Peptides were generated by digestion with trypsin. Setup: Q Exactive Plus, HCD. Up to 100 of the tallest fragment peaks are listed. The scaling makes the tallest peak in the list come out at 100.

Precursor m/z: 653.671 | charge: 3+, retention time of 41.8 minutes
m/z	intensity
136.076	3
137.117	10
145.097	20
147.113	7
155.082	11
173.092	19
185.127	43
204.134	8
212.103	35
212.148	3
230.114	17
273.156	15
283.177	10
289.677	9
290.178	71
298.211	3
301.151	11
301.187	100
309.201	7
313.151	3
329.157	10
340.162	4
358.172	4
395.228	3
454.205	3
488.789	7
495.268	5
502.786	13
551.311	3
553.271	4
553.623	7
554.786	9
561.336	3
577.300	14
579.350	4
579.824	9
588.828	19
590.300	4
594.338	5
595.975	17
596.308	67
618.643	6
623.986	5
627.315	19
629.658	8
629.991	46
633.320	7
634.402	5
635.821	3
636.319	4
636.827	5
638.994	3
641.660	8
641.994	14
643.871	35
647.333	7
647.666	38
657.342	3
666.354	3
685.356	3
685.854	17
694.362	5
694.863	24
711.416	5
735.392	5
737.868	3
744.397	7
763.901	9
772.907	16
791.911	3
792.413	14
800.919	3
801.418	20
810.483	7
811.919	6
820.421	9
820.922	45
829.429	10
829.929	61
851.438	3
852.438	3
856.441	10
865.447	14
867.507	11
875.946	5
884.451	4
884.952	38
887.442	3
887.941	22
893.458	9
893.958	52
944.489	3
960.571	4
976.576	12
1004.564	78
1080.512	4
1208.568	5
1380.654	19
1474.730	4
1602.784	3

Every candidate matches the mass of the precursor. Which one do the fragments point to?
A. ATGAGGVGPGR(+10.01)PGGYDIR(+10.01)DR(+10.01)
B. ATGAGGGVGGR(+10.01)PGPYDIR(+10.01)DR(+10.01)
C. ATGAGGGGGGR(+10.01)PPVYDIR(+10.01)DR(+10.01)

B = ATGAGGGVGGR(+10.01)PGPYDIR(+10.01)DR(+10.01).

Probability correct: 99%
Peaks accounted for:
136.076: immonium Y
145.097: a2
155.082: b2-H2O
173.092: b2
185.127: y1
212.103: b3-H2O
230.114: b3
273.156: a4
290.178: y4^2+
301.151: b4
340.162: b5-H2O
358.172: b5
395.228: int. DIR(+10.01)
454.205: b7-H2O
553.271: b8-H2O
554.786: y9^2+
561.336: y4-H2O
577.300: y17^3+
579.350: y4
596.308: y18^3+
629.991: y19^3+
633.320: b15^2+
647.666: precursor-H2O^3+
657.342: y11-H2O^2+
666.354: y11^2+
685.854: y12-H2O^2+
694.863: y12^2+
735.392: y13-H2O^2+
744.397: y13^2+
763.901: y14-H2O^2+
772.907: y14^2+
792.413: y15-H2O^2+
801.418: y15^2+
820.922: y16-H2O^2+
829.929: y16^2+
851.438: b11
856.441: y17-H2O^2+
865.447: y17^2+
884.952: y18-H2O^2+
887.941: b19^2+
893.958: y18^2+
944.489: y19^2+
1380.654: b16